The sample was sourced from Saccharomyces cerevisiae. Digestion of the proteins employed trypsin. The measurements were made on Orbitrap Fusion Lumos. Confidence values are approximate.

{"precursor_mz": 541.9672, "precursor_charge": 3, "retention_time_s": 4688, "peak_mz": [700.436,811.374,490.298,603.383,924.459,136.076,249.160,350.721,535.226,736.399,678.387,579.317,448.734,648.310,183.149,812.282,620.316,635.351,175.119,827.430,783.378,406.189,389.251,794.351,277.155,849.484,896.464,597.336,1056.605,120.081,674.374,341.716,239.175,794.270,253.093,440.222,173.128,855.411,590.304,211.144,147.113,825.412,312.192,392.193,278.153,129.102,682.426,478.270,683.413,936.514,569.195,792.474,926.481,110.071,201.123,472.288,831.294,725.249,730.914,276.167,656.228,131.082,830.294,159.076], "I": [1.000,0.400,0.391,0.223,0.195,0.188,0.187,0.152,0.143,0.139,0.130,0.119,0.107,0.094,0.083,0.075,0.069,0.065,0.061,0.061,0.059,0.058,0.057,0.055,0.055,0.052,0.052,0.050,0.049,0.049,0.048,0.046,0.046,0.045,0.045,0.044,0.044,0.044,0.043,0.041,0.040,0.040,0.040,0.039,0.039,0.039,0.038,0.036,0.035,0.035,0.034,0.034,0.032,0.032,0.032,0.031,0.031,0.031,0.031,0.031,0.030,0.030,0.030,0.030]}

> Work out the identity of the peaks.
175.119 y1 +R, 276.167 y2 +T, 389.251 y3 +L, 490.298 y4 +T, 603.383 y5 +L, 700.436 y6 +P, 350.721 y6++, 1056.605 y9 +NEI, 597.336 y10++ +H, 674.374 y12++ +GP, 730.914 y13++ +L, 277.155 b2 +YL, 811.374 b7, 406.189 b7++, 924.459 b8 +I, 472.288 y4-H2O, 682.426 y6-H2O, 683.413 y6-NH3, 341.716 y6-H2O++, 794.351 b7-NH3, 249.160 a2, 783.378 a7, 896.464 a8, 183.149 int. IP-CO, 211.144 int. IP, 312.192 int. PLT, 110.071 imm H, 136.076 imm Y

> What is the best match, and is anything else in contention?
YLGPHNEIPLTLTR (confident)

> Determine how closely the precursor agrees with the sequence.
The calculated m/z is 541.9666, so the error is +1.1 ppm.

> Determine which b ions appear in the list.
b2, b7 and b8.